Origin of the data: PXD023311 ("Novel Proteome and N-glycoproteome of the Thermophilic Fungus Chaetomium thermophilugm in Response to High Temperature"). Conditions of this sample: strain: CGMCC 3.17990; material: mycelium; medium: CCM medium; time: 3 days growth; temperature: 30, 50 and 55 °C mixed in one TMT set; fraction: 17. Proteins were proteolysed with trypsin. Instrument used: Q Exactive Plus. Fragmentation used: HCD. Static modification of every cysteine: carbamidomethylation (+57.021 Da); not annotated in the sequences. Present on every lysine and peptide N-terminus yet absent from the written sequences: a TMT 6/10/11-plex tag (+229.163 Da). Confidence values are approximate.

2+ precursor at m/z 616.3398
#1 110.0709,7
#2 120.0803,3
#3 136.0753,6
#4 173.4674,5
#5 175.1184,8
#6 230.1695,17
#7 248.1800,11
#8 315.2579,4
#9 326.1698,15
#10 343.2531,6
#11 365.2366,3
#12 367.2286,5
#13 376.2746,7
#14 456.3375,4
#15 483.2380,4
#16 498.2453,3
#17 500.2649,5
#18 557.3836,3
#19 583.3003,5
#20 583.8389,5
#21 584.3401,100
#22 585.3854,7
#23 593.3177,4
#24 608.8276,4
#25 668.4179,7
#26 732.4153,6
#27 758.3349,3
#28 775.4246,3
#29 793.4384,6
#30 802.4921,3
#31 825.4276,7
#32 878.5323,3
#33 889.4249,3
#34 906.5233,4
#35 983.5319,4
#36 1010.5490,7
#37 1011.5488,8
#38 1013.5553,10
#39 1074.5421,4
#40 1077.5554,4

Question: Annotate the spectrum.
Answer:
y1 +R 175.1184
y4 +PPM 500.2649
y7 +LEM[Oxidation] 889.4249
b1 +I 343.2531
b2 +L 456.3375
b3 +E 585.3854
b4 +M[Oxidation] 732.4153
y4-NH3 483.2380
y5-CH4SO 583.3003
y6-H2O 758.3349
y7-CH4SO 825.4276
b4-CH4SO 668.4179
a1 315.2579
a3 557.3836
parent-CH4SO^2 584.3401
whole tag 230.1695

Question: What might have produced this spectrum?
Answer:
1) ILEM[Oxidation]PPMR - confident

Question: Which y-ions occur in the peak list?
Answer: y1, y4 and y7.

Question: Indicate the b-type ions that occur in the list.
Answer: b1, b2, b3 and b4.

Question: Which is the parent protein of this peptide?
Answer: Uncharacterized protein (CTHT_0052320, G0SDM6, Chaetomium thermophilum), residues 167 to 174.

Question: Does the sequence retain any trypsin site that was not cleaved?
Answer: Zero missed sites.